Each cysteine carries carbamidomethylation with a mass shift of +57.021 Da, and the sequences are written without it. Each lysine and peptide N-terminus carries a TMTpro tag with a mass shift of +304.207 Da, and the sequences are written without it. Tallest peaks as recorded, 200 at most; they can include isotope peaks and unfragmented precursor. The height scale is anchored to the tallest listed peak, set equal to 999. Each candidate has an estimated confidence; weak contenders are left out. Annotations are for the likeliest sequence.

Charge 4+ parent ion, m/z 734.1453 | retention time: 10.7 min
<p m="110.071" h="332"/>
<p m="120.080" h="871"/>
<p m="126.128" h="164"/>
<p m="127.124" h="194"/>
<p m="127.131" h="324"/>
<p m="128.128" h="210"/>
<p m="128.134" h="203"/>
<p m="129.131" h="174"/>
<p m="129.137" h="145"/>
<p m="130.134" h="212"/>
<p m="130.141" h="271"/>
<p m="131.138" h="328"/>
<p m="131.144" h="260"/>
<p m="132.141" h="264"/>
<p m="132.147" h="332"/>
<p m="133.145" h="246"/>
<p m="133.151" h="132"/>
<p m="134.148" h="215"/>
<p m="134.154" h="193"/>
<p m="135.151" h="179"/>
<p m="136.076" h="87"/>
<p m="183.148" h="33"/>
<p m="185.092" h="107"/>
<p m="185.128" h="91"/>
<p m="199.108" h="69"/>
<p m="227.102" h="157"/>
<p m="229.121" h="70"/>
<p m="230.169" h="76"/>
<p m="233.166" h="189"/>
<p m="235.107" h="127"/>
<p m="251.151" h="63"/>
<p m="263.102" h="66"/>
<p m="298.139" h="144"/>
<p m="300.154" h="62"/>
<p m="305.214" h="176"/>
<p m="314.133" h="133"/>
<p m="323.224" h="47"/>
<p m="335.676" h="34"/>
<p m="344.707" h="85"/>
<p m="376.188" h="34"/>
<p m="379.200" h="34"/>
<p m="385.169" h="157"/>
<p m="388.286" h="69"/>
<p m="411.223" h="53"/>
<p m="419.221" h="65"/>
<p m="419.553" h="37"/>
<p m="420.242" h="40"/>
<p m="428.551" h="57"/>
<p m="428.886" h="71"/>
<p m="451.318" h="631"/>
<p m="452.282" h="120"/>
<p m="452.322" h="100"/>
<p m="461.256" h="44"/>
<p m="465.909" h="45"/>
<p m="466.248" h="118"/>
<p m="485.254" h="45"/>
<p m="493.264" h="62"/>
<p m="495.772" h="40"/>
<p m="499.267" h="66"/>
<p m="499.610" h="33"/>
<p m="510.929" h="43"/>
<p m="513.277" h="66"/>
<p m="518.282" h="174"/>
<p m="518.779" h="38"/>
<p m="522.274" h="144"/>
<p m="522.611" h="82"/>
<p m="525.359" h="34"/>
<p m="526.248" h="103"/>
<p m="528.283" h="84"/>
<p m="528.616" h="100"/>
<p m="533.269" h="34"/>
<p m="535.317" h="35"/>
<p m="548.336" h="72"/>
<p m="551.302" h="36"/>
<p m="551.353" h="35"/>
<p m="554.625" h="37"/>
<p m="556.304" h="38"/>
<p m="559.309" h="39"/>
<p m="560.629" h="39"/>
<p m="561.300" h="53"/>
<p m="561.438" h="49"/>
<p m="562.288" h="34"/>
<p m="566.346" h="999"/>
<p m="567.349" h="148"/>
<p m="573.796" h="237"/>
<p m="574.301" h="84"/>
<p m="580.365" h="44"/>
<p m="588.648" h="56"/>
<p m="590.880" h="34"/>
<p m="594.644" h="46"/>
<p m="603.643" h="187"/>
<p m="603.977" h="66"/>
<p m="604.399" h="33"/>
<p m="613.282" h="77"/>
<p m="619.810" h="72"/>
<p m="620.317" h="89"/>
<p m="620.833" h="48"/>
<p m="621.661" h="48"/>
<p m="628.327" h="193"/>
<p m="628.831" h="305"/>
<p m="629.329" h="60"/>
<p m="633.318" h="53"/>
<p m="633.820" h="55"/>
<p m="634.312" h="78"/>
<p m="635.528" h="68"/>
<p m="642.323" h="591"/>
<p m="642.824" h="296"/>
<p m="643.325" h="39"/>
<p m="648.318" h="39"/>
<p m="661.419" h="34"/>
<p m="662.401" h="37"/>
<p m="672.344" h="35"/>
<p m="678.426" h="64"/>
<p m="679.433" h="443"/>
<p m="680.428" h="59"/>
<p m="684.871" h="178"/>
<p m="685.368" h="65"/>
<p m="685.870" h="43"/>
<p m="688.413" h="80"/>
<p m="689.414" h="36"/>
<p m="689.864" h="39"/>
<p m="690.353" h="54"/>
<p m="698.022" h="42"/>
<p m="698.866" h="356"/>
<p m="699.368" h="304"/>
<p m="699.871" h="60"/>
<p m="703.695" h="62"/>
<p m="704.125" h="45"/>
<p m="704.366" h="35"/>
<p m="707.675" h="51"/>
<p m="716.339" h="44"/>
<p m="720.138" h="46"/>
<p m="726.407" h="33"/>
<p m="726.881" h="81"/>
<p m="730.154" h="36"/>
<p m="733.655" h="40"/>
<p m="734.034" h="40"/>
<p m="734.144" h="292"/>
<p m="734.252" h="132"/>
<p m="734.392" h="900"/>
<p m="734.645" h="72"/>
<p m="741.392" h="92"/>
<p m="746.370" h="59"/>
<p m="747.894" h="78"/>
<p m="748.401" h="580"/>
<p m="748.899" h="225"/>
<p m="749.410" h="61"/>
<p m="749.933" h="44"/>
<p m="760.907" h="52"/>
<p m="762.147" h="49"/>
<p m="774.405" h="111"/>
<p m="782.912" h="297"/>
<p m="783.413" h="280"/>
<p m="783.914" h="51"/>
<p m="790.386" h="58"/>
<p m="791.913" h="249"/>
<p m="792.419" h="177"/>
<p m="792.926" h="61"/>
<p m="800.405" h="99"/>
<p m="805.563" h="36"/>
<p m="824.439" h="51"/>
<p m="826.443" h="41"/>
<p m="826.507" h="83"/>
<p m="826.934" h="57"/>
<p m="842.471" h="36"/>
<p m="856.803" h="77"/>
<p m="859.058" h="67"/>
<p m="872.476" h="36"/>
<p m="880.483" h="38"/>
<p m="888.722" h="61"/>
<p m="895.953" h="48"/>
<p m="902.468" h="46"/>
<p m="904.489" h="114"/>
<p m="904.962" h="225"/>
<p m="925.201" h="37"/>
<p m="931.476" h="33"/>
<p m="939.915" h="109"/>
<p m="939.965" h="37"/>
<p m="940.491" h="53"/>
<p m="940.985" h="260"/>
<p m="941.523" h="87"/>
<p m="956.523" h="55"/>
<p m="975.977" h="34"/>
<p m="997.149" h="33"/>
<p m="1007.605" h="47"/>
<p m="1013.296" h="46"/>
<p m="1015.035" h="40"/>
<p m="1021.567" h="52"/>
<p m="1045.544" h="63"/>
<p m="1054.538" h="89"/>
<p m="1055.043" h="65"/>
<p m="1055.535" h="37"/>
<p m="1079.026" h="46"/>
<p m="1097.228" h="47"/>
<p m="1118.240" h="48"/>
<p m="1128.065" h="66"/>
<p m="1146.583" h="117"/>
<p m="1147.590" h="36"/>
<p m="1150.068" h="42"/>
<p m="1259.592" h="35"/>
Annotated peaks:
y1 +K: 451.318
y2 +D: 566.346
y3 +L: 679.433
y4 +F: 826.507
y5 +D: 941.523
b1 +F: 452.282
b2 +V: 551.353
b3 +H: 688.413
b3^2: 344.707
b5 +SE: 904.489
b7 +NQ: 1146.583
b7^2: 573.796
b8^2 +H: 642.323
b8^3: 428.551
b9^2 +L: 698.866
b9^3: 466.248
b10^2 +V: 748.401
b10^3: 499.267
b11^2 +S: 791.913
b11^3: 528.283
b12^3 +P: 560.629
b13^2 +E: 904.962
b13^3: 603.643
b14^2 +A: 940.491
b16^2 +LD: 1054.538
b17^2 +F: 1128.065
y2-H2O: 548.336
y3-H2O: 661.419
y3-NH3: 662.401
y11-NH3^2: 760.907
b8-H2O^2: 633.318
b8-NH3^2: 633.820
b9-H2O^2: 689.864
b9-NH3^2: 690.353
b11-H2O^2: 782.912
b13-H2O^2: 895.953
b14-H2O^2: 931.476
b16-H2O^2: 1045.544
precursor^4: 734.144
int SP: 185.092
int AL: 185.128
int PE-CO: 199.108
int PE: 227.102
int DF-CO: 235.107
int HL: 251.151
int DF: 263.102
int PEA: 298.139
int ALD: 300.154
int SPE: 314.133
int LDF: 376.188
int SPEA: 385.169
int PEAL: 411.223
int PEALD: 526.248
imm. H: 110.071
imm. F: 120.080
cleaved tag: 305.214
tag reporter: 126.128
tag reporter: 127.124
tag reporter: 127.131
tag reporter: 128.128
tag reporter: 128.134
tag reporter: 129.131
tag reporter: 129.137
tag reporter: 130.134
tag reporter: 130.141
tag reporter: 131.138
tag reporter: 131.144
tag reporter: 132.141
tag reporter: 132.147
tag reporter: 133.145
tag reporter: 133.151
tag reporter: 134.148
tag reporter: 134.154
tag reporter: 135.151
b8^3 M+1: 428.886
y1 M+1: 452.322
b11^3 M+1: 528.616
y2 M+1: 567.349
b7^2 M+1: 574.301
b13^3 M+1: 603.977
b8^2 M+1: 642.824
b8^2 M+2: 643.325
b3 M+1: 689.414
b9^2 M+1: 699.368
b9^2 M+2: 699.871
precursor^4 M+1: 734.392
precursor^4 M+2: 734.645
b10^2 M+1: 748.899
b11-H2O^2 M+1: 783.413
b11-H2O^2 M+2: 783.914
b11^2 M+1: 792.419
b11^2 M+2: 792.926
b16^2 M+1: 1055.043
b7 M+1: 1147.590
Peptide candidates:
1. FVHSENQHLVSPEALDFLDK (prob. 0.99)
Modified residues: only the fixed ones
Elemental formula: C121[13C]14H207N29[15N]4O39
Theoretical neutral mass: 2932.5580 Da
Precursor error: -2.0 ppm
Matched intensity: 72%
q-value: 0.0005

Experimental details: In terms of species, the sample is from Homo sapiens. Recorded for this sample: run type: fraction series; material: spinal cord tissue; extract: high-pH reversed-phase peptide fraction; fraction: 87. The digesting enzyme was trypsin. The instrument in this experiment was Orbitrap Astral; ions were fragmented by HCD.